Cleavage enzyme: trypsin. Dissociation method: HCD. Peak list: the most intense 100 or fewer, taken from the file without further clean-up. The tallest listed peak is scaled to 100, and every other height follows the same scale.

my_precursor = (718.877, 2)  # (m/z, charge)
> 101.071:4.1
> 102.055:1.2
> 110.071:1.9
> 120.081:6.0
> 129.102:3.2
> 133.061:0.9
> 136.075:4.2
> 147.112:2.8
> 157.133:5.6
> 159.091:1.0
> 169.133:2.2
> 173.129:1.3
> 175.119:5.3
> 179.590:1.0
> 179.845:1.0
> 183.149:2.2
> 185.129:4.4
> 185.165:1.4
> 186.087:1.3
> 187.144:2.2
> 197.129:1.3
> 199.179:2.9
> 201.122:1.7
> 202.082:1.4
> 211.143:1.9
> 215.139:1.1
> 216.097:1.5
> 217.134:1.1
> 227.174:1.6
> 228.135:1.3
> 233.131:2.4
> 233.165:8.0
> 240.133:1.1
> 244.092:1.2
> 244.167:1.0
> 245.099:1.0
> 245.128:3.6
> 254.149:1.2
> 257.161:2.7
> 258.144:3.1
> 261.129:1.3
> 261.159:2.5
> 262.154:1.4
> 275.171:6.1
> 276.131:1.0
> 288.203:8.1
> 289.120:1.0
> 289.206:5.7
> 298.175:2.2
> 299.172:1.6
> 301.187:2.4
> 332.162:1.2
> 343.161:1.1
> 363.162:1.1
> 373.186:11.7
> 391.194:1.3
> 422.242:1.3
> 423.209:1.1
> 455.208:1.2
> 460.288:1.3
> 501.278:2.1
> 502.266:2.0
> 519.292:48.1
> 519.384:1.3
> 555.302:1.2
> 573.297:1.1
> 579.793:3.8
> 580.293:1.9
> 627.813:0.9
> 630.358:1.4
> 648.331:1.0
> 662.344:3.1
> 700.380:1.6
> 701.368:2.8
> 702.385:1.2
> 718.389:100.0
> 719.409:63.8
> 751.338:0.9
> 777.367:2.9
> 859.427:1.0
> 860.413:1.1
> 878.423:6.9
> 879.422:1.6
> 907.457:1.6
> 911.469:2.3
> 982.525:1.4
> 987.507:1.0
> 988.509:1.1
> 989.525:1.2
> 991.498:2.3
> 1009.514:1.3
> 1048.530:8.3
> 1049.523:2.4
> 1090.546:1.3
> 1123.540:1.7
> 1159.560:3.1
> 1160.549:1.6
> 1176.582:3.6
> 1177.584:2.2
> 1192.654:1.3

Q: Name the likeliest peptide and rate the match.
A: FIQGLTDSDATLR (0.99)

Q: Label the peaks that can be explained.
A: 175.119 y(1)+ +R; 288.203 y(2)+ +L; 460.288 y(4)+ +AT; 662.344 y(6)+ +SD; 777.367 y(7)+ +D; 878.423 y(8)+ +T; 991.498 y(9)+ +L; 1048.530 y(10)+ +G; 1176.582 y(11)+ +Q; 261.159 b(2)+ +FI; 860.413 y(8)-H2O+; 1159.560 y(11)-NH3+; 579.793 y(11)-H2O++; 233.165 a(2)+; 299.172 int(IQG); 101.071 Imm-Q; 120.081 Imm-F; 580.293 y(11)-H2O++ isotope; 879.422 y(8)+ isotope; 1177.584 y(11)+ isotope

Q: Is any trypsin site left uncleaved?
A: Missed cleavages: none.

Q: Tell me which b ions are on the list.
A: b2.

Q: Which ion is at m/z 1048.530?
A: The annotation at m/z 1048.530 is y(10)+, which stands for the last 10 residues (GLTDSDATLR), charge 1+.